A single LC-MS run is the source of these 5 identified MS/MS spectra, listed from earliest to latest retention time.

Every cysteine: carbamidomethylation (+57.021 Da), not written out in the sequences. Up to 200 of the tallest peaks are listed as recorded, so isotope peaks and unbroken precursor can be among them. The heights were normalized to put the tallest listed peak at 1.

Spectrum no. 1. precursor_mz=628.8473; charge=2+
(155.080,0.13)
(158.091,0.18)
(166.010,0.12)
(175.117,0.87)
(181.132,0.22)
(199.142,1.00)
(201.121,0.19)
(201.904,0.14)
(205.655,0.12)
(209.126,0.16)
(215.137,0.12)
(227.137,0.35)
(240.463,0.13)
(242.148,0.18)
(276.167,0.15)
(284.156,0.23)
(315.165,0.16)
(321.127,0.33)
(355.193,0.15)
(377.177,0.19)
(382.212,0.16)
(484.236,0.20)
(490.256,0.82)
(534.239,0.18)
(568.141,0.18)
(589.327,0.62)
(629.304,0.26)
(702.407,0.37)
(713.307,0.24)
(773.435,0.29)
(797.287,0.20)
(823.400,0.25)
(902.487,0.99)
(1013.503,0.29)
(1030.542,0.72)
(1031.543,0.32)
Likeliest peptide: [Acetyl]-ALQEALVLSDR
Certainty: 99%
Precursor error: +2.3 ppm; Share of listed intensity explained: 65%; Backbone bonds with an ion: 8 of 10; Taxon: Homo sapiens
Annotation:
y1: 175.117
y3: 377.177
y4: 490.256
y5: 589.327
y6: 702.407
y8: 902.487
y9: 1030.542
b2: 227.137
b3: 355.193
b4: 484.236
y1-NH3: 158.091
b2-H2O: 209.126
a2: 199.142
internal-LS: 201.121
internal-LQ: 242.148
y9 isotope: 1031.543

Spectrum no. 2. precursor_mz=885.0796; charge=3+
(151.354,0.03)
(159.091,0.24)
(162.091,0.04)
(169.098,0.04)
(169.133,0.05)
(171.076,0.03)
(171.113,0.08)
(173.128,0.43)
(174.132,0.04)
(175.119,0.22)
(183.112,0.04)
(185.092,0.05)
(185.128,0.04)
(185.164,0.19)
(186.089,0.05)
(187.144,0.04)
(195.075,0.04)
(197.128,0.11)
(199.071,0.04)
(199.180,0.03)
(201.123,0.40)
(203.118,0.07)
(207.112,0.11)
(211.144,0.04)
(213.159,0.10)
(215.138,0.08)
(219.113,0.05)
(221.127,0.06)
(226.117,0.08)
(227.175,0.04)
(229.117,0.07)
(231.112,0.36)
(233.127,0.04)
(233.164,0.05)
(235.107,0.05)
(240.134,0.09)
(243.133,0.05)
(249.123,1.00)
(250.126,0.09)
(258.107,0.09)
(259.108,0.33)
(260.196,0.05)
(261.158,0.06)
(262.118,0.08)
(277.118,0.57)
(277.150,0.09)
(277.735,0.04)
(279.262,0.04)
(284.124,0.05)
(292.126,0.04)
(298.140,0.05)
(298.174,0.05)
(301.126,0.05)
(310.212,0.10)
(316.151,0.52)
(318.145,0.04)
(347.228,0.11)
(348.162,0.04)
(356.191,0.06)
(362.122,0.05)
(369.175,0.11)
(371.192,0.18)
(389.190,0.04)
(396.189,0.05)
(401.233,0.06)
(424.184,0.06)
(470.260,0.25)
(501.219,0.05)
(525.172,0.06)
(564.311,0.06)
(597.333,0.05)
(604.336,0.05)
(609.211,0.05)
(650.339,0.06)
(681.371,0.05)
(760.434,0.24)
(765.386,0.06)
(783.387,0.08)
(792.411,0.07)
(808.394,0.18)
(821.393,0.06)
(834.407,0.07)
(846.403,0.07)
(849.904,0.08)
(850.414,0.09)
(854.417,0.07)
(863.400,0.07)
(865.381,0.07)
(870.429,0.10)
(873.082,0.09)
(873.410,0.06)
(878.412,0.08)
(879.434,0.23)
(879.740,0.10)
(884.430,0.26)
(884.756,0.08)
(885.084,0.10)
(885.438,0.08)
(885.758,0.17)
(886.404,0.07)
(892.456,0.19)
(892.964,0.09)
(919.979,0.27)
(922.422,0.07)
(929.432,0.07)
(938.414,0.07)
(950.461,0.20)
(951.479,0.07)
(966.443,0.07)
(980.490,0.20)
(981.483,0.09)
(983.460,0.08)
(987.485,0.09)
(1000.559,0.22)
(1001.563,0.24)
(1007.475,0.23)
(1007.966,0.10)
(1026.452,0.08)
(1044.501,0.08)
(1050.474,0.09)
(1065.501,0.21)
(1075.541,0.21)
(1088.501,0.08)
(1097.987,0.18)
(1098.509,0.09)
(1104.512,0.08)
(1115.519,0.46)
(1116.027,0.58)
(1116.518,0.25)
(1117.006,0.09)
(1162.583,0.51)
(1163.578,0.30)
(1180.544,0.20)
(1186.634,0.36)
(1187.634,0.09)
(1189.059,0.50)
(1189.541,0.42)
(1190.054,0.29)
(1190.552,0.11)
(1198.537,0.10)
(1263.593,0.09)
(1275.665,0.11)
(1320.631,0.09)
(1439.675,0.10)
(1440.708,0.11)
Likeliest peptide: [Acetyl]-SFFTDDDKQDHLSWEWNLSIK
Certainty: 99%
Precursor error: +1.4 ppm; Share of listed intensity explained: 32%; Backbone bonds with an ion: 10 of 20; Taxon: Homo sapiens
Annotation:
y2: 260.196
y3: 347.228
y6: 760.434
y8: 1075.541
y9: 1162.583
y10: 1275.665
y14++: 892.456
y16++: 1007.475
y18++: 1115.519
y19++: 1189.059
b2: 277.118
b3: 424.184
y19-NH3++: 1180.544
b2-H2O: 259.108
a2: 249.123
a3: 396.189
imm(W): 159.091
a2 isotope: 250.126
y14++ isotope: 892.964
y18++ isotope: 1116.027
y9 isotope: 1163.578

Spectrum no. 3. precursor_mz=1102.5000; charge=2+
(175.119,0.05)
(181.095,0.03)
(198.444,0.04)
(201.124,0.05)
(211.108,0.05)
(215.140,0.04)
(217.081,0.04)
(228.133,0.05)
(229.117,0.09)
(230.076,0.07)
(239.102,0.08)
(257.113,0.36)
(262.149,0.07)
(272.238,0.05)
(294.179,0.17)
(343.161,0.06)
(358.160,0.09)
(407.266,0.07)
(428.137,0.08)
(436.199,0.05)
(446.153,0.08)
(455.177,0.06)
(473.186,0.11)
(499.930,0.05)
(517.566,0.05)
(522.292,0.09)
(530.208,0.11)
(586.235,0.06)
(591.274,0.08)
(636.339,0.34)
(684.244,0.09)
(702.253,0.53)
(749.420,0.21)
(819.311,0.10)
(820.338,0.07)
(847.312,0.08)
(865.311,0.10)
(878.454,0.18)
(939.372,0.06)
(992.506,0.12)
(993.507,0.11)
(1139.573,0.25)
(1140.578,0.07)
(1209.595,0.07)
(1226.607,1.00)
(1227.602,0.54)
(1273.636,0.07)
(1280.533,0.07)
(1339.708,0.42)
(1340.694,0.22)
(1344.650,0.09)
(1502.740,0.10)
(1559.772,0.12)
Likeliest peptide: [Carbamyl]-VDTDGNGYISFNELNDLFK
Certainty: 90%
Precursor error: -9.7 ppm; Share of listed intensity explained: 51%; Backbone bonds with an ion: 11 of 18; Taxon: Homo sapiens
Annotation:
y2: 294.179
y3: 407.266
y4: 522.292
y5: 636.339
y6: 749.420
y7: 878.454
y8: 992.506
y9: 1139.573
y10: 1226.607
y12: 1502.740
y13: 1559.772
internal-IS: 201.124
internal-DT: 217.081
internal-LN: 228.133
internal-DL: 229.117
internal-ND: 230.076
internal-LND: 343.161
y8 isotope: 993.507
y9 isotope: 1140.578
y10 isotope: 1227.602

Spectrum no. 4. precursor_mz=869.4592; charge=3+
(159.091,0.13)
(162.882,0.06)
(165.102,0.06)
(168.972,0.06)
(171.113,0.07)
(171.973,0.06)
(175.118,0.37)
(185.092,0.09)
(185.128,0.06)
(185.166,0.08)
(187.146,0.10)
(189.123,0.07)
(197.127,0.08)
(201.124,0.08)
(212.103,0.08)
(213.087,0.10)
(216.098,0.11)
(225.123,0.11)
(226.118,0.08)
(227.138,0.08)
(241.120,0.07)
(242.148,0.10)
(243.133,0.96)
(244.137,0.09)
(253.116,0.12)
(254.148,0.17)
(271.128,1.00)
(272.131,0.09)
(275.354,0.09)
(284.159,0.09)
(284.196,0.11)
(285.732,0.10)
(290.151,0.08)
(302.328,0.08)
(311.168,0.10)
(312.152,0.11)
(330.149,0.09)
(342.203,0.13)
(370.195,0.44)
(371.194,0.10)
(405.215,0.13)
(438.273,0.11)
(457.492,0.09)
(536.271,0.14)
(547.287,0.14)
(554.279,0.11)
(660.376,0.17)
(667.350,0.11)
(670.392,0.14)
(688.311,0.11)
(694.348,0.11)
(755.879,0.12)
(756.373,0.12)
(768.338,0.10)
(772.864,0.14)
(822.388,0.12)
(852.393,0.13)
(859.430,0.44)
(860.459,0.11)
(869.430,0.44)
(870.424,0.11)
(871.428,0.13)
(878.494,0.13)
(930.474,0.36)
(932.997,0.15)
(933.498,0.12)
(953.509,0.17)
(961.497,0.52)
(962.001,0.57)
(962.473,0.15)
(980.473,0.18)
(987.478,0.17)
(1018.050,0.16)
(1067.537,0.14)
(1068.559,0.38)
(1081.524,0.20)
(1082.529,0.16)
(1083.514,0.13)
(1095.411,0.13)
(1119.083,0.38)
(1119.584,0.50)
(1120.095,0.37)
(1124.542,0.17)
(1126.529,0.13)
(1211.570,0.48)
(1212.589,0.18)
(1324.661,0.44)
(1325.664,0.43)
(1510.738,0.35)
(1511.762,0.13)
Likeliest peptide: [Acetyl]-DLVTTLGGALLWLSGHAGTQAQGAAR
Certainty: 99%
Precursor error: -2.1 ppm; Share of listed intensity explained: 61%; Backbone bonds with an ion: 15 of 25; Taxon: Homo sapiens
Annotation:
y1: 175.118
y9: 859.430
y10: 930.474
y11: 1067.537
y12: 1124.542
y13: 1211.570
y14: 1324.661
y15: 1510.738
y15++: 755.879
y19++: 932.997
y20++: 961.497
y21++: 1018.050
y22++: 1068.559
y23++: 1119.083
b2: 271.128
b3: 370.195
b19++: 953.509
y17-NH3++: 860.459
b2-H2O: 253.116
b5-H2O: 554.279
b6-H2O: 667.350
a2: 243.133
a3: 342.203
internal-LG: 171.113
internal-AL: 185.128
internal-VT: 201.124
internal-GAL: 242.148
imm(W): 159.091
a2 isotope: 244.137
b2 isotope: 272.131
y19++ isotope: 933.498
y20++ isotope: 962.001
y23++ isotope: 1119.584
y23++ 2nd isotope: 1120.095
y14 isotope: 1325.664

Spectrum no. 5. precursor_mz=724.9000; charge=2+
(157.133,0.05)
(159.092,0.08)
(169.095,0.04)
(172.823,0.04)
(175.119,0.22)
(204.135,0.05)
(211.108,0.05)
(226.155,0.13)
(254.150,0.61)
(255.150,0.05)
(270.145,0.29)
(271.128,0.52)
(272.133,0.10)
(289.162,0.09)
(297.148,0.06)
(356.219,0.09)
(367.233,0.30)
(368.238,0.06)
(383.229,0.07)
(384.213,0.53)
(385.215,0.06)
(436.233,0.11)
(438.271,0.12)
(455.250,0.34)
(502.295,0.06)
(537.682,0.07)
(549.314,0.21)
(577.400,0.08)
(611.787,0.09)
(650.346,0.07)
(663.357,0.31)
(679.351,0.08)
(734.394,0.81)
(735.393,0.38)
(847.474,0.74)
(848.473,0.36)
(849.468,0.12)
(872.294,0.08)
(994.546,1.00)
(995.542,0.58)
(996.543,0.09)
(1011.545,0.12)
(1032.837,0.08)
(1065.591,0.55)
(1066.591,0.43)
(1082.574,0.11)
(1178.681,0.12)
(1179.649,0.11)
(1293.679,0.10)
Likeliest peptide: [Carbamyl]-LNLAFIANLFNR
Certainty: 90%
Precursor error: -5.6 ppm; Share of listed intensity explained: 57%; Backbone bonds with an ion: 10 of 11; Taxon: Homo sapiens
Annotation:
y1: 175.119
y2: 289.162
y3: 436.233
y4: 549.314
y5: 663.357
y6: 734.394
y7: 847.474
y8: 994.546
y9: 1065.591
y10: 1178.681
y6 isotope: 735.393
y7 isotope: 848.473
y7 2nd isotope: 849.468
y8 isotope: 995.542
y8 2nd isotope: 996.543
y9 isotope: 1066.591

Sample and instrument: Sample species: Homo sapiens. The sample: material: monocyte culture supernatant (secretome); method: SDS-PAGE in-gel digest, nanoLC-MS/MS Q Exactive HCD, label-free. Proteins were digested with trypsin. The fragmentation method was HCD.